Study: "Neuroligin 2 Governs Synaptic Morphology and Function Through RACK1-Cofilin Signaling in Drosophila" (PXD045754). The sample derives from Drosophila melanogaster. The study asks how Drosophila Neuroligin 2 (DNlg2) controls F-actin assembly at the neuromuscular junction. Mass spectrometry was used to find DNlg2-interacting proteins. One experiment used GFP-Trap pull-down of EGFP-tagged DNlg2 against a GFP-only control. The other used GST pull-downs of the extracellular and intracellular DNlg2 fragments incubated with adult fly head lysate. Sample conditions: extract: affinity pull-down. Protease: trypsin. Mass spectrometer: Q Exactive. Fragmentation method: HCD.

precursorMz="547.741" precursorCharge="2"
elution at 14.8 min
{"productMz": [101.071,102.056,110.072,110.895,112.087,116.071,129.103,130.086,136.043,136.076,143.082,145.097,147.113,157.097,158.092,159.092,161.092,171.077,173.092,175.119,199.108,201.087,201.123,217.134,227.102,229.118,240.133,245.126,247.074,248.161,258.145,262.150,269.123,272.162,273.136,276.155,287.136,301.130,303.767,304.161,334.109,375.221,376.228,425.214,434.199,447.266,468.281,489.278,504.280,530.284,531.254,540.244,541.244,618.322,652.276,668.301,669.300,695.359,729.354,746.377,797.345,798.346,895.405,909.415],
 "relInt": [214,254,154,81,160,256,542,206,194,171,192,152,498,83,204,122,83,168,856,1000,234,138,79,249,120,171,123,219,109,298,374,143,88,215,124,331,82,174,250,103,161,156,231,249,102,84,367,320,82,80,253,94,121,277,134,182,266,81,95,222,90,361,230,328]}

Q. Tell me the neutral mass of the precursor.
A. Applying (m/z − 1.00728) × 2 yields 1093.467 Da.

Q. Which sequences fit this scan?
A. {"AEPEQDYSR": "secure"}

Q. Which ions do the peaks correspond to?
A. 175.119 y1 | 173.092 a2 | 102.056 immonium E | 425.214 y3 | 245.126 y2-NH3 | 101.071 immonium Q | 158.092 y1-NH3 | 668.301 y5 | 136.076 immonium Y | 112.087 immonium R-NH3 | 262.150 y2 | 201.087 b2 | 540.244 y4 | 797.345 y6